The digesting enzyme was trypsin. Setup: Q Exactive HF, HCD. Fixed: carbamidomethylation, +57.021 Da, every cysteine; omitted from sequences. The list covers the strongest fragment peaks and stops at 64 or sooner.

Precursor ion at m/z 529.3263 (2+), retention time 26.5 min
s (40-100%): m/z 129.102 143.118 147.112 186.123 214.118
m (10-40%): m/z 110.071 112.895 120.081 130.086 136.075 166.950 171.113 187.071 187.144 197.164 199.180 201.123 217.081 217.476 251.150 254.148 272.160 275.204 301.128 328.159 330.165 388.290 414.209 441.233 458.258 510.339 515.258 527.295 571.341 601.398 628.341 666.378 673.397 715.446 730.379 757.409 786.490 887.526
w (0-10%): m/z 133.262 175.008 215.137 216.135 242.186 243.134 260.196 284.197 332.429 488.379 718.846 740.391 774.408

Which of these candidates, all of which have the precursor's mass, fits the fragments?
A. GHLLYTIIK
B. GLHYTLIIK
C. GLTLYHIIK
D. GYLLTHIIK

Best fit: C

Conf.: 0.98
Identified fragments: y1-H2O+ (129.102), a2+ (143.118), y1+ (147.112), b2+ (171.113), y1-NH3+ (130.086), y5+ (673.397), y7+ (887.526), immonium H (110.071), b3+ (272.160), b3-H2O+ (254.148), internal LYHI (527.295), y6+ (786.490), immonium Y (136.075), internal TLYH (515.258), y4+ (510.339), y2+ (260.196), y2-H2O+ (242.186)